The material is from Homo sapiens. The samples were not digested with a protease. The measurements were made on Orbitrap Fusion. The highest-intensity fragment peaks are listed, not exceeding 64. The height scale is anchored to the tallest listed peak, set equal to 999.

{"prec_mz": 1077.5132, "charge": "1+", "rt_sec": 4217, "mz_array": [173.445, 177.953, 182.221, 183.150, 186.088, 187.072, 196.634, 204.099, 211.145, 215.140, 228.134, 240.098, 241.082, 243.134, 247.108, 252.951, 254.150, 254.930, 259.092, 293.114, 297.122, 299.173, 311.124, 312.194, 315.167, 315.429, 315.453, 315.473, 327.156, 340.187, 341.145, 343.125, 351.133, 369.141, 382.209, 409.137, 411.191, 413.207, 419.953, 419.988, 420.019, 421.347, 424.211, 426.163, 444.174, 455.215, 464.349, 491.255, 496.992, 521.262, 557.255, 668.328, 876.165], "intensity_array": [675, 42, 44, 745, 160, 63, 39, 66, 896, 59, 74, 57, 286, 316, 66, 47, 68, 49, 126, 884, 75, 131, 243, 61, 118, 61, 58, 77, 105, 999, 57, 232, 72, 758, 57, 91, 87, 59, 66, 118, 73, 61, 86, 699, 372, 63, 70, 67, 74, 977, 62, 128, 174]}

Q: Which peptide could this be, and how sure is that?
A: EEQGIPLEY
Chance of being right: 0.99

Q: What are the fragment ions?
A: 259.092 b2, 293.114 y2-H2O, 299.173 internal QGI, 311.124 y2, 340.187 internal PLE, 424.211 y3, 426.163 b4-H2O, 444.174 b4, 521.262 y4, 557.255 b5

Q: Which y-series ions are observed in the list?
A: y2, y3 and y4.

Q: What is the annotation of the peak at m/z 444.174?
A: m/z 444.174: b4, the first 4 residues (EEQG), charge 1+.

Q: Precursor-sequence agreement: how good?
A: The error is +3.1 ppm relative to the theoretical m/z of 1077.5099.